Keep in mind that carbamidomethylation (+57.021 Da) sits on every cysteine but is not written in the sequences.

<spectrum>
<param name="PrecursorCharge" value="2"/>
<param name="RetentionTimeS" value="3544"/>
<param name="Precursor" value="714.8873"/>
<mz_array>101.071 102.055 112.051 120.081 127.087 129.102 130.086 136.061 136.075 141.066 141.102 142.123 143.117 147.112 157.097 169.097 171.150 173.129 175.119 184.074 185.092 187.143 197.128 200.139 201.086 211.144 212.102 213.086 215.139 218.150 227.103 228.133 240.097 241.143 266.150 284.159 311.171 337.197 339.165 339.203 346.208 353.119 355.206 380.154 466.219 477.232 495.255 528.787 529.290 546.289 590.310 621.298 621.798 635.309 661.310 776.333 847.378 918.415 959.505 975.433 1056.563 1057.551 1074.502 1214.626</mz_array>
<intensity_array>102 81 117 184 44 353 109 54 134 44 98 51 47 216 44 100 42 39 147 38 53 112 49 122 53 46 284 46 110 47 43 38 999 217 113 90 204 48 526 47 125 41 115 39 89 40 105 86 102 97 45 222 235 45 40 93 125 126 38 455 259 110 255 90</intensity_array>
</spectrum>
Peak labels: 147.11 [y1 +K]; 477.23 [y4 +QSD]; 590.31 [y5 +L]; 959.51 [y8 +LQQ]; 1056.56 [y9 +P]; 528.79 [y9²⁺]; 1214.63 [y11 +SA]; 215.14 [b2 +IT]; 129.10 [y1-H2O]; 130.09 [y1-NH3]; 197.13 [b2-H2O]; 284.16 [b3-H2O]; 187.14 [a2]; 101.07 [Q immonium]; 529.29 [y9²⁺ 13C]
Rank 1: ITSAPLQQLQSDK, 99%
Chemical formula: C61H105N17O22
Theoretical neutral mass: 1427.7620 Da
Matched intensity: 22%
Bond coverage: 6 of 12

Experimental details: Derived from Chlorella vulgaris. Recorded for this sample: material: whole cells; treatment: spark discharge; extract: pellet; time: directly processed. Proteolysis was carried out with trypsin. Acquired on Q Exactive with HCD.